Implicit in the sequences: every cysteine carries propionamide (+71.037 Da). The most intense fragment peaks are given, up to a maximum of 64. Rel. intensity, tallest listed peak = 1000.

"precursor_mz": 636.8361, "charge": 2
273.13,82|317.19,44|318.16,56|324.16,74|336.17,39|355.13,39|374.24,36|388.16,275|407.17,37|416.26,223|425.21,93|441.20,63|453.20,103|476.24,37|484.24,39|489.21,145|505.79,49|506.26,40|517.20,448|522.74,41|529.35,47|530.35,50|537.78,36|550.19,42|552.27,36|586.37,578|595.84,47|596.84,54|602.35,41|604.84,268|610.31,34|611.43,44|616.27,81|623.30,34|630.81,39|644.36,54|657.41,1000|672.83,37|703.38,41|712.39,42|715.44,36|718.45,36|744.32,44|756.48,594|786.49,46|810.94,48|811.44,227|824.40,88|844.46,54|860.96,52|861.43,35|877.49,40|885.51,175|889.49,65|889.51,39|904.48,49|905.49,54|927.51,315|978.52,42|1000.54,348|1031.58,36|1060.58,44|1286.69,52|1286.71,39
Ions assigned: 317.19: y3, 416.26: y4, 529.35: y5, 586.37: y6, 657.41: y7, 756.48: y8, 885.51: y9, 1000.54: y10, 273.13: b2, 388.16: b3, 517.20: b4, 616.27: b5, 744.32: b7
Ranked matches:
- (+27.99)-LMDEVAGIVAAR	90%
Molecular formula: C54H93N15O18S; Precursor error: +2.6 ppm; Share of listed intensity explained: 55%; Bond coverage: 8 of 11; Protein match: Cytosolic acyl coenzyme A thioester hydrolase (ACOT7, O00154); Position in protein: 253-264; Protein's organism: Homo sapiens; Observed mass: 1271.658 Da; Order not fixed by the main ion series: L1-M2, A10-R12

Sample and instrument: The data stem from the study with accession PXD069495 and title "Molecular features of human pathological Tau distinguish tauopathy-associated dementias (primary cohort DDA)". Species: Homo sapiens. Sample conditions: material: cerebral cortex; clinical group: Alzheimer disease; extract: sarkosyl-insoluble fraction. For digestion, trypsin was used. Recorded on timsTOF Pro.